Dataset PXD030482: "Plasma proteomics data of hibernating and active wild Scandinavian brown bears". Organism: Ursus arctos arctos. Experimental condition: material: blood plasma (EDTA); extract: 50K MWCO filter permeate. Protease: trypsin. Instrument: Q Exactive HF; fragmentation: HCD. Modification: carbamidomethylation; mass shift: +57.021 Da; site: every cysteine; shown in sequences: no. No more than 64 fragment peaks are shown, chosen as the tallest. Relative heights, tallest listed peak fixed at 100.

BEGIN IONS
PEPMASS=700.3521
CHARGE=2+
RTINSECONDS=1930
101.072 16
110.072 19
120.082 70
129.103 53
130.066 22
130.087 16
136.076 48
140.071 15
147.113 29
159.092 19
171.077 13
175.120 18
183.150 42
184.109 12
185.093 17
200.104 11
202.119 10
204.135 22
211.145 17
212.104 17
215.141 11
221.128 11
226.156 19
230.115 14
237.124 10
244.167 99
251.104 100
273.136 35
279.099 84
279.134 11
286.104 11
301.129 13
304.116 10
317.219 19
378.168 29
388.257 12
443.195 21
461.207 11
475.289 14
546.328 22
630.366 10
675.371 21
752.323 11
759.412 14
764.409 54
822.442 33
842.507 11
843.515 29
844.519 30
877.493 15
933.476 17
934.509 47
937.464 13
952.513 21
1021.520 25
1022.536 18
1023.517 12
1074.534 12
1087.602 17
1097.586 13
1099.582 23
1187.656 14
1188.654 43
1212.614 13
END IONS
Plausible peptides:
#1 QTFTYEWTVPK, 0.95
Modifications: none | Theoretical neutral mass: 1398.6820 Da | Precursor mass error: +5.5 ppm | Bond coverage: 6 of 10 | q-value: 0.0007 | Observed mass: 1398.690 Da
Explained peaks: a1 = 101.07, F immonium = 120.08, y1-H2O = 129.10, y1-NH3 = 130.09, Y immonium = 136.08, y1 = 147.11, W immonium = 159.09, a2 = 202.12, b2-H2O = 212.10, y2-H2O = 226.16, b2 = 230.12, y2 = 244.17, b4-NH3 = 461.21, y5 = 630.37, b6-H2O = 752.32, y6 = 759.41, y8 = 1023.52
Likely also present: DYVAQFEASALGK/2 at m/z 699.85, with y2 = 204.14, b2 = 279.10, y3 = 317.22, b3 = 378.17, y4 = 388.26, y5 = 475.29, y6 = 546.33, y7 = 675.37, y8 = 822.44